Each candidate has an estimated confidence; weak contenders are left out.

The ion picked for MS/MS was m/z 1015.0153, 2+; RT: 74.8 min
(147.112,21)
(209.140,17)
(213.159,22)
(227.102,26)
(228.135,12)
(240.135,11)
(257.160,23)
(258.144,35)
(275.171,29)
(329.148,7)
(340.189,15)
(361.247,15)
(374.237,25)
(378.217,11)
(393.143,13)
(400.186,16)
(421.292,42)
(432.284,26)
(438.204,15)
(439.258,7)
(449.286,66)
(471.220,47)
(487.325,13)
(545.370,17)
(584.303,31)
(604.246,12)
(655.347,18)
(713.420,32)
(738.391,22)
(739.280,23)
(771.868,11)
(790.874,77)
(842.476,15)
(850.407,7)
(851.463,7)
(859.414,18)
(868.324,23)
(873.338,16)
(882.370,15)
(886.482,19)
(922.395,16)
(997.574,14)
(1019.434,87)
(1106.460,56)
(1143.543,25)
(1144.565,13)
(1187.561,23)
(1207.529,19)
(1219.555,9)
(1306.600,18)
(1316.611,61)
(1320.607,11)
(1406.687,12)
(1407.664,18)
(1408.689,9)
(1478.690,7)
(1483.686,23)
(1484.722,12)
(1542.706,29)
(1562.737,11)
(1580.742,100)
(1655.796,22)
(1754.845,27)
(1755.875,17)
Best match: VLVHPPQDGEDEPELVQK (confidence 99%)
Modified residues: none
Chemical formula: C89H141N23O31
Theoretical neutral mass: 2028.0164 Da
Matched intensity: 55%
Bond coverage: 11 of 17
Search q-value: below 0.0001
Organism: Mus musculus
Fragment assignments: 147.112 = y1 | 213.159 = b2 | 227.102 = int. EP | 228.135 = int. VQ | 257.160 = y2-H2O | 258.144 = y2-NH3 | 275.171 = y2 | 340.189 = int. PEL | 374.237 = y3 | 421.292 = a4 | 439.258 = int. PELV | 449.286 = b4 | 487.325 = y4 | 713.420 = y6 | 771.868 = b14++ | 790.874 = y14++ | 842.476 = y7 | 850.407 = y15-H2O++ | 859.414 = y15++ | 886.482 = b8 | 1143.543 = y10 | 1187.561 = b11 | 1316.611 = b12 | 1483.686 = y13 | 1542.706 = b14 | 1562.737 = y14-H2O | 1580.742 = y14 | 1655.796 = b15 | 1754.845 = b16

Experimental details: Species: Mus musculus. Recorded for this sample: genotype: wild type. Peptides were generated by digestion with trypsin. The mass spectrometer used was Q Exactive Plus, with HCD as the fragmentation method.